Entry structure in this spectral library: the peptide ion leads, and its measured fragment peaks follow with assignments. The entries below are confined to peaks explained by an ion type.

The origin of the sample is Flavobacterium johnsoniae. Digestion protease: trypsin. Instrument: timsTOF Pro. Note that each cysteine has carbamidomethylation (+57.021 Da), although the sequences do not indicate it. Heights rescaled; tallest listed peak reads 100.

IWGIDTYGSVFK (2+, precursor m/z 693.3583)
300.171	9% [b2]
357.192	17% [b3]
442.282	2% [a4]
470.276	5% [b4]
480.288	4% [y4]
515.264	2% [y9^2]
627.815	3% [y11-H2O^2]
628.307	2% [y11-NH3^2]
636.816	10% [y11^2]
700.368	9% [y6]
801.413	6% [y7]
916.438	29% [y8]
1086.543	100% [y10]
1272.614	4% [y11]
Confidence: very high, 99%